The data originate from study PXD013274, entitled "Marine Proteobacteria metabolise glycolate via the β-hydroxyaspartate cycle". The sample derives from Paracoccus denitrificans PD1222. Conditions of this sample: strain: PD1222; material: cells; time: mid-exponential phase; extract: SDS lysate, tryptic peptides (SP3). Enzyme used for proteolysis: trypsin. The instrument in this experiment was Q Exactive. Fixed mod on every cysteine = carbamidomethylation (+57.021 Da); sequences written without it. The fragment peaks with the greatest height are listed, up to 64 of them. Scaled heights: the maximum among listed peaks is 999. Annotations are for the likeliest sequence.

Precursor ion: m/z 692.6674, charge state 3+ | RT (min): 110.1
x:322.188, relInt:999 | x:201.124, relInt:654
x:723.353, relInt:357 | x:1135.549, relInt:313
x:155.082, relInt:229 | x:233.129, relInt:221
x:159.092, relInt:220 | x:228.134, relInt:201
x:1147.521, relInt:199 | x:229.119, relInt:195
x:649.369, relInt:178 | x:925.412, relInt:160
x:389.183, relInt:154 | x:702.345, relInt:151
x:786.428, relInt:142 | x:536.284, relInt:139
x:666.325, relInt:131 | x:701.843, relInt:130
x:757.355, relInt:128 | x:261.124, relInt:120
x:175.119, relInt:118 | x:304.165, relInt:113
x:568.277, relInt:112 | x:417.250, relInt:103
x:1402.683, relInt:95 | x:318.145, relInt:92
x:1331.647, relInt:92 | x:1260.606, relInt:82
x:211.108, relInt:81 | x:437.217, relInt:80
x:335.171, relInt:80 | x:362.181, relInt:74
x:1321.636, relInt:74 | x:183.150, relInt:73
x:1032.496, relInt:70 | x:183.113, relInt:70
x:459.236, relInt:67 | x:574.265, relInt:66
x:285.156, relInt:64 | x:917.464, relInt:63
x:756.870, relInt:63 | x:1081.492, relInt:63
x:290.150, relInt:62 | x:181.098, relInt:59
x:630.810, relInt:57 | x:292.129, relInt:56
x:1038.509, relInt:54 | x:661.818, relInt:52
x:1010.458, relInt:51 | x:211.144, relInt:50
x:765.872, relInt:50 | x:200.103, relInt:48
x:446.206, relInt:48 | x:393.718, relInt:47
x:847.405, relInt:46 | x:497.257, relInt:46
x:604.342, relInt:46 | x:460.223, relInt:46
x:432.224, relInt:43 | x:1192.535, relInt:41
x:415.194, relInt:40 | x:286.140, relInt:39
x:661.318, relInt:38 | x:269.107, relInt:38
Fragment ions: y1 (175.119) | y2 (322.188) | y3 (437.217) | y4 (536.284) | y5 (649.369) | y6 (786.428) | y6²⁺ (393.718) | y7 (917.464) | y7²⁺ (459.236) | y8 (1032.496) | y9 (1147.521) | y9²⁺ (574.265) | y10 (1260.606) | y10²⁺ (630.810) | y11 (1331.647) | y11²⁺ (666.325) | y12 (1402.683) | y12²⁺ (701.843) | y13²⁺ (765.872) | y14²⁺ (847.405) | b2 (229.119) | b3 (286.140) | y13-H2O²⁺ (756.870) | y13-NH3²⁺ (757.355) | b2-H2O (211.108) | a2 (201.124) | internal-GP (155.082) | internal-QA (200.103) | internal-PY-CO (233.129) | internal-PY (261.124) | internal-MH (269.107) | internal-YQ (292.129) | internal-GPY (318.145) | internal-PYQ (389.183) | internal-GPYQ (446.206) | internal-PYQA (460.223) | y12²⁺ isotope (702.345)
Best hit: DLGPYQAAIDDMHLVDFR (prob. 99%)
PTMs: none; Calculated monoisotopic mass: 2074.9782 Da; Error: +1.0 ppm; Intensity explained: 66%; Protein match: Citramalate synthase (Pden_4062, A1B9D4); Location: 464-481; Order taken from the database: D1-L2
Likely co-fragmented peptide: VQGFVLIWPISDPEGQHR (3+), giving b2 (228.134) | b3 (285.156) | b4 (432.224) | y4 (497.257) | y6 (723.353) | y8 (925.412) | y10 (1135.549) | y11 (1321.636)